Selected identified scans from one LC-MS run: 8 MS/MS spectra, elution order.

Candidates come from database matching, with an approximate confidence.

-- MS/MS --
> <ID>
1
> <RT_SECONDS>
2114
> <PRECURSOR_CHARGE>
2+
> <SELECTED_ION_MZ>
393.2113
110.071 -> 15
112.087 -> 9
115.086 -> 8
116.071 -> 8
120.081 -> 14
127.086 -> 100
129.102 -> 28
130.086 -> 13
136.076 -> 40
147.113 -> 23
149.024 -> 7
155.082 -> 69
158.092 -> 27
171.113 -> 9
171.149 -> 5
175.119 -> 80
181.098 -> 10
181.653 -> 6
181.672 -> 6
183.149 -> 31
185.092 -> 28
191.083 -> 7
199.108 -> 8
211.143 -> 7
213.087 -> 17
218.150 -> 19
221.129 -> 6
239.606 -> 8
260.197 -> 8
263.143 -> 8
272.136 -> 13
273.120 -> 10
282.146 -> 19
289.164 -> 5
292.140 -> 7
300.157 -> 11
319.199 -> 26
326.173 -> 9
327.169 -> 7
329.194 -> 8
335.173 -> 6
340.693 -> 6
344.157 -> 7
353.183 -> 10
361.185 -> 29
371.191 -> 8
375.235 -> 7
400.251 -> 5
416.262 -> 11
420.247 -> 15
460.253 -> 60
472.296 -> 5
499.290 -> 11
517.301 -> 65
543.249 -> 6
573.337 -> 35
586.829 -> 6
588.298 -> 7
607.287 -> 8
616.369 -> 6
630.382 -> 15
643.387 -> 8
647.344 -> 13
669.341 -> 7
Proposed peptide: DPLVADR (0.90)
Modifications: none
Precursor mass error: +0.2 ppm
Measured neutral mass: 784.408 Da
Ions assigned:
112.087: Imm-R-17
158.092: y1-17
175.119: y1
185.092: a2
213.087: b2
272.136: y2-18
273.120: y2-17
326.173: b3
344.157: y3-17
361.185: y3
460.253: y4
573.337: y5
Another precursor seems to contribute: GPLPTTAK (2+), giving y1 147.113, b2 155.082, y2 218.150, y3 319.199, y4 420.247, y5 517.301, y6 630.382

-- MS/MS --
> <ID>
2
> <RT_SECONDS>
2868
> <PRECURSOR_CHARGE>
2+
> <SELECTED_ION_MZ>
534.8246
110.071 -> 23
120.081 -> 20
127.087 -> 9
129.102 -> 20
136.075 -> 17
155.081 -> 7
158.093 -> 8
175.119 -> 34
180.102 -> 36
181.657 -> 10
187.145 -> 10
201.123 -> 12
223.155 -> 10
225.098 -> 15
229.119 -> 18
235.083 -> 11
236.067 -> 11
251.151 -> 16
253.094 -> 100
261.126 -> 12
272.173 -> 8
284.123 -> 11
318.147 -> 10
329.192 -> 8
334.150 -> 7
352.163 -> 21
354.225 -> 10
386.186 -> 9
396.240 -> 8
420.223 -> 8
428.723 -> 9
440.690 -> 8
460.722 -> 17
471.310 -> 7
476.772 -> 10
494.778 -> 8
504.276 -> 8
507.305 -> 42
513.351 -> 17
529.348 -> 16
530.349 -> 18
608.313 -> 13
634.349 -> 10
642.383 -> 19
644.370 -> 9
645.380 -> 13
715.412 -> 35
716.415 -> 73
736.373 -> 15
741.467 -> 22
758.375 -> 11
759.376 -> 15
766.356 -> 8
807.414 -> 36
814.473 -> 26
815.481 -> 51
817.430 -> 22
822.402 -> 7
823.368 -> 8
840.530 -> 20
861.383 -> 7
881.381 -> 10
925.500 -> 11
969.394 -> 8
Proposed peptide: VEVVEPLRK (0.90)
Modifications: none
Precursor mass error: +0.7 ppm
Measured neutral mass: 1067.635 Da
Ions assigned:
129.102: y1-18
201.123: a2
229.119: b2
476.772: y8-17^2
513.351: y4
741.467: y6
840.530: y7
Another precursor seems to contribute: DHVADQILR (2+), giving y1 175.119, b2 253.094, b3 352.163, y4 529.348, y5 644.370, y6 715.412, y7 814.473

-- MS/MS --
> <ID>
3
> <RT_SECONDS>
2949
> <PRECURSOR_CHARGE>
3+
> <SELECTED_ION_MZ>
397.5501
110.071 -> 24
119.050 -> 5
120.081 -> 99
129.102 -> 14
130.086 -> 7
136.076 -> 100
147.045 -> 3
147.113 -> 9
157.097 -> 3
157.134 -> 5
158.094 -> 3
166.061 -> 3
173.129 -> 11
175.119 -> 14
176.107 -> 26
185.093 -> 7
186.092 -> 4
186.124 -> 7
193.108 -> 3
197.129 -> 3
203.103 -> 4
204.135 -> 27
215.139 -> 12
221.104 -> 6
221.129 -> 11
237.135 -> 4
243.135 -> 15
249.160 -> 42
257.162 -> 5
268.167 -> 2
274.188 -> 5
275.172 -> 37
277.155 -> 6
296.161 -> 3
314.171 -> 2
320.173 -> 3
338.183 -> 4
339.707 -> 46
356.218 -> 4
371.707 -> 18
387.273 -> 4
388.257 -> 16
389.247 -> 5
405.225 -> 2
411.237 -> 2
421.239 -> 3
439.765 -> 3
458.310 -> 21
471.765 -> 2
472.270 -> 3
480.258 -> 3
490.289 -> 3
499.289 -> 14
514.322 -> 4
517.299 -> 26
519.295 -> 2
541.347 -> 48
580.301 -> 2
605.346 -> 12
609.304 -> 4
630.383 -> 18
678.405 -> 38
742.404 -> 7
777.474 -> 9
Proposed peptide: FTTVHM(ox)ALVR (0.99)
Modifications: oxidation on M6
Precursor mass error: +0.6 ppm
Measured neutral mass: 1189.628 Da
Ions assigned:
110.071: Imm-H
120.081: Imm-F
158.094: y1-17
175.119: y1
221.129: a2
257.162: y2-17
274.188: y2
320.173: internal TVH-18
338.183: internal TVH
339.707: y6-64^2
371.707: y6^2
387.273: y3
421.239: y7^2
439.765: y8-64^2
458.310: y4
471.765: y8^2
541.347: y5-64
605.346: y5
678.405: y6-64
742.404: y6
777.474: y7-64
Another precursor seems to contribute: YLEIAGK (2+), giving y1 147.113, y2 204.135, y3 275.172, b2 277.155, y4 388.257, y5 517.299, y6 630.383

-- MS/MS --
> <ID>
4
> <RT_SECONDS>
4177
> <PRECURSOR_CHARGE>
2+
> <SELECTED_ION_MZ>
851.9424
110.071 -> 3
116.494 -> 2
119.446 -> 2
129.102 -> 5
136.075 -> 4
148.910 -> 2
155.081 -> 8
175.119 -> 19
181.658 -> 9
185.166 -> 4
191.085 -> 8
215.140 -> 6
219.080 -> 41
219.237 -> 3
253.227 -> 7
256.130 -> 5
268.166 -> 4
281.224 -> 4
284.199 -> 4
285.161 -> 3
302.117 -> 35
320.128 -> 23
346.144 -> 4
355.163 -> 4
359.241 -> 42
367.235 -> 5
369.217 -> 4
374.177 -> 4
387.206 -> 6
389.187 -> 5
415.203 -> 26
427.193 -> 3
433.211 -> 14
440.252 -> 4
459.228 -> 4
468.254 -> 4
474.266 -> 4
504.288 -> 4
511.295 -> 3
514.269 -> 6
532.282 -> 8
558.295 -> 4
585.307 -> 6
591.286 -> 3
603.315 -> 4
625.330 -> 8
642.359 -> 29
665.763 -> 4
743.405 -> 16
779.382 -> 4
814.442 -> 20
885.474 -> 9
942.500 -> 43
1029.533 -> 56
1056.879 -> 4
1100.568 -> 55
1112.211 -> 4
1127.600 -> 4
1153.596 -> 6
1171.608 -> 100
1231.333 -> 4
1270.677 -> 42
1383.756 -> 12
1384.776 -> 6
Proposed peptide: M(ox)ATLVAASGAATPADAIR (0.99)
Modifications: oxidation on M1
Precursor mass error: -1.0 ppm
Measured neutral mass: 1701.870 Da
Ions assigned:
155.081: b2-64
175.119: y1
191.085: a2
215.140: internal TL
219.080: b2
256.130: b3-64
284.199: internal LVA
302.117: b3-18
320.128: b3
355.163: internal PADA
359.241: y3
415.203: b4-18
433.211: b4
474.266: y4
504.288: a5
514.269: b5-18
532.282: b5
585.307: b6-18
603.315: b6
625.330: y6-17
642.359: y6
743.405: y7
814.442: y8
885.474: y9
942.500: y10
1029.533: y11
1100.568: y12
1153.596: y13-18
1171.608: y13
1270.677: y14
1383.756: y15

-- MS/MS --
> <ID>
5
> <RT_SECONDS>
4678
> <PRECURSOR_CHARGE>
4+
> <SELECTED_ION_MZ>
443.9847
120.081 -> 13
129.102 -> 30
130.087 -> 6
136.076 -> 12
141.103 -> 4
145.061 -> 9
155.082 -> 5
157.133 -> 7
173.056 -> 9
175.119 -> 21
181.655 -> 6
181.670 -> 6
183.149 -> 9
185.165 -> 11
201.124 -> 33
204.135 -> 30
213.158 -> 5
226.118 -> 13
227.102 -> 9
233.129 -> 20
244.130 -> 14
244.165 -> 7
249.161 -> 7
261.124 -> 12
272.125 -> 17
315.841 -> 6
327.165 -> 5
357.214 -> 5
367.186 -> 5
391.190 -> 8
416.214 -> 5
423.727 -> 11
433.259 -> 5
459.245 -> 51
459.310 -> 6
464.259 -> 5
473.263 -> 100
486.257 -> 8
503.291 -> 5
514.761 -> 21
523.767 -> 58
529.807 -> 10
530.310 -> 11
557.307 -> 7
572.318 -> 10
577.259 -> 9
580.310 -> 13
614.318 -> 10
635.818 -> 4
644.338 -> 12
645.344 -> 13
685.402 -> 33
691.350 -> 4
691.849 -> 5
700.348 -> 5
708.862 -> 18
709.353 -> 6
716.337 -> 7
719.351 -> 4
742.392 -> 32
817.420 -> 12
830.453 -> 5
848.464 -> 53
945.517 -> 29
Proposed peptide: DLKEQLEALRGESER (0.98)
Modifications: none
Precursor mass error: +1.8 ppm
Measured neutral mass: 1771.910 Da
Ions assigned:
175.119: y1
201.124: a2
357.214: b3
367.186: y6^2
391.190: y3
423.727: y7^2
459.245: y8^2
486.257: b4
514.761: y9-18^2
523.767: y9^2
577.259: y5
580.310: y10^2
614.318: b5
635.818: y11-17^2
644.338: y11^2
700.348: y12-17^2
708.862: y12^2
716.337: y6-17

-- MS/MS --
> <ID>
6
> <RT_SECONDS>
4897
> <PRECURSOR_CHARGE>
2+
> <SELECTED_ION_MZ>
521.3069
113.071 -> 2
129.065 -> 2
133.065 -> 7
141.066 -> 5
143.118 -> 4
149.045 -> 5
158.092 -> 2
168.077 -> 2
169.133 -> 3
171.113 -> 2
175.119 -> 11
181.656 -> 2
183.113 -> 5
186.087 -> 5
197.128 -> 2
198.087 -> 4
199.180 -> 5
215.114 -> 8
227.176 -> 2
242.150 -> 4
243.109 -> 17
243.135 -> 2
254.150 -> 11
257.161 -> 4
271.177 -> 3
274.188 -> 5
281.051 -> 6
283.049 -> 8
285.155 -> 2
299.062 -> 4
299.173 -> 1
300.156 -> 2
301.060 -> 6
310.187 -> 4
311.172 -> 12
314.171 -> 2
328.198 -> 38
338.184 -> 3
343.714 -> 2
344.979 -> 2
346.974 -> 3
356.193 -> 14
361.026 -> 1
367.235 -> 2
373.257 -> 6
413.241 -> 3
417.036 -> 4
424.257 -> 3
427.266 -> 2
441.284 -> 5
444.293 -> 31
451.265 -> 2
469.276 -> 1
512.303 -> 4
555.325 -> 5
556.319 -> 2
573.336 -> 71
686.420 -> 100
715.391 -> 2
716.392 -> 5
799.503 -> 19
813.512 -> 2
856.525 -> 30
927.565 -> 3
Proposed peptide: GGAGLIEAVVR (0.99)
Modifications: none
Precursor mass error: +1.3 ppm
Measured neutral mass: 1040.599 Da
Ions assigned:
129.065: internal GA
143.118: internal GL-28
158.092: a3
168.077: b3-18
171.113: internal GL
175.119: y1
186.087: b3
199.180: internal LI-28
215.114: a4
227.176: internal LI
242.150: internal AGL
243.109: b4
243.135: internal IE
257.161: y2-17
274.188: y2
299.173: internal GAGL
300.156: internal EAV
314.171: internal IEA
328.198: a5
338.184: b5-18
343.714: y6^2
356.193: b5
373.257: y3
413.241: internal GLIE
427.266: y4-17
441.284: a6
444.293: y4
451.265: b6-18
469.276: b6
512.303: precursor-18^2
555.325: y5-18
573.336: y5
686.420: y6
799.503: y7
856.525: y8
927.565: y9

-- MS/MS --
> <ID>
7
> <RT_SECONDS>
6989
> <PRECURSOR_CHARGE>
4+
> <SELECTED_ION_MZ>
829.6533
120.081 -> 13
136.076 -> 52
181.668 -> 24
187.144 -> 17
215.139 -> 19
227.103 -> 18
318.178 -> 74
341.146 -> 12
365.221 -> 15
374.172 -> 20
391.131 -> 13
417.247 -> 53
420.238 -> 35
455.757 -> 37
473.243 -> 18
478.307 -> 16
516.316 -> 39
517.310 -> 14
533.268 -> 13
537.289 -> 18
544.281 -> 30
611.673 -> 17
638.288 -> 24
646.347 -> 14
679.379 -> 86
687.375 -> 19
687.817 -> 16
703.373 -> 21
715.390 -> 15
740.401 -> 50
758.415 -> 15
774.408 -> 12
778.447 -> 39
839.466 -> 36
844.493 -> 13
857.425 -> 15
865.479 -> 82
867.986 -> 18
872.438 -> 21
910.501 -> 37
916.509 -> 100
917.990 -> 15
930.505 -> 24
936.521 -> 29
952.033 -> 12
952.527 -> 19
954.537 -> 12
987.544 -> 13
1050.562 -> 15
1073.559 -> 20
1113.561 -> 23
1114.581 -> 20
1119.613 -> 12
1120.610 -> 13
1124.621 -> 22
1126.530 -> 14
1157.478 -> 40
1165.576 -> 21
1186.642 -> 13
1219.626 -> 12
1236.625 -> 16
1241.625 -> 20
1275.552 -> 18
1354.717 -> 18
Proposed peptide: LTPEFVAPVVAYLC(cam)TEEC(cam)ADNASVYVVGGGK (0.99)
Modifications: carbamidomethylation on C14 and carbamidomethylation on C18
Precursor mass error: +0.1 ppm
Measured neutral mass: 3314.584 Da
Ions assigned:
120.081: Imm-F
136.076: Imm-Y
187.144: a2
215.139: b2
227.103: internal PE
318.178: y4
374.172: internal PEF
391.131: internal C(cam)TE
417.247: y5
473.243: internal PEFV
516.316: y6
544.281: internal PEFVA
679.379: y7
687.375: b6
740.401: b7-18
758.415: b7
778.447: y8
865.479: y9
936.521: y10
954.537: b9
1050.562: y11
1165.576: y12
1236.625: y13

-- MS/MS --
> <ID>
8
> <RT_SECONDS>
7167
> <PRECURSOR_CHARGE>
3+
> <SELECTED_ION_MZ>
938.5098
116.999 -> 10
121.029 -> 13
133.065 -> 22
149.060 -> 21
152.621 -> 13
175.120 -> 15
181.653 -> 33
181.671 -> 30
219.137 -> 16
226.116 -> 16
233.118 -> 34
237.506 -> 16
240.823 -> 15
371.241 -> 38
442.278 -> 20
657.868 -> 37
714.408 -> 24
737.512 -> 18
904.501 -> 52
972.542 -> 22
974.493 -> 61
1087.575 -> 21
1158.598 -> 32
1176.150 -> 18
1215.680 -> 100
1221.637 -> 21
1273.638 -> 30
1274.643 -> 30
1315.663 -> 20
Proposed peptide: TGQPRPPAVPLAELLDALDQTTSAPVR (0.90)
Modifications: none
Precursor mass error: -0.3 ppm
Measured neutral mass: 2812.508 Da
Ions assigned:
175.120: y1
371.241: y3
442.278: y4
657.868: b13^2
714.408: b14^2
904.501: b9
974.493: y9
1087.575: y10
1215.680: y23^2
1273.638: y12
1274.643: y12+i

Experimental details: The biological material was derived from Mycobacterium tuberculosis H37Rv. The enzyme used for digestion was trypsin. The mass spectrometer used for acquisition was Orbitrap Eclipse.